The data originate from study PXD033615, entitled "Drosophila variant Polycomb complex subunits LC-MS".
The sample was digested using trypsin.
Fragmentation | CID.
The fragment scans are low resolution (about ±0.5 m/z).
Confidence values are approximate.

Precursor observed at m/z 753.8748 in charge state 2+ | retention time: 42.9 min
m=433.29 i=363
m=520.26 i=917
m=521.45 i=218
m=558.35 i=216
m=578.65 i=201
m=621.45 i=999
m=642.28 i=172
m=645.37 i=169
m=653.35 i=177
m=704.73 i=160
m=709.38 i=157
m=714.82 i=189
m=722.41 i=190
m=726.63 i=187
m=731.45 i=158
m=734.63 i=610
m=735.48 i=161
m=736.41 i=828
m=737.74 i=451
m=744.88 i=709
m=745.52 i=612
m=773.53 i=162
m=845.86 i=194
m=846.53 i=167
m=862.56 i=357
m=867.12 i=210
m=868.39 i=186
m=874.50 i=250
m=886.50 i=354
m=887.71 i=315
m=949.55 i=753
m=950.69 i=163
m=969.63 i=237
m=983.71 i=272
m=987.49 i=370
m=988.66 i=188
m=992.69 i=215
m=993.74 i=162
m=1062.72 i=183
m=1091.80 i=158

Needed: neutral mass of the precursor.
1505.735 Da, found by subtracting 1.00728 from the m/z and multiplying the difference by 2.

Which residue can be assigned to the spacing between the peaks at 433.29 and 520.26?
The observed gap, 86.97, agrees with the residue mass of serine (S), 87.03.

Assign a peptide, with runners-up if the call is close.
1. DSLELSQLTSGNSR (0.99)

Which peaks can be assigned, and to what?
621.45 y_6; 520.26 y_5; 949.55 y_9; 744.88 p-18^2+; 734.63 y_7; 987.49 b_9; 433.29 y_4; 862.56 y_8; 886.50 b_8; 969.63 b_9-18; 521.45 y_5 iso1; 558.35 b_5; 988.66 b_9 iso1; 868.39 b_8-18; 1062.72 y_10; 645.37 b_6; 950.69 y_9 iso1; 773.53 b_7; 735.48 y_7 iso1

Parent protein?
DNA repair protein Rad21 (vtd, Q9UB09), residues 659 to 672.

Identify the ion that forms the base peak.
The identity of the m/z 621.45 peak is y_6: the last 6 residues (TSGNSR), charge 1+.

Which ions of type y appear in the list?
y4, y5, y6, y7, y8, y9 and y10.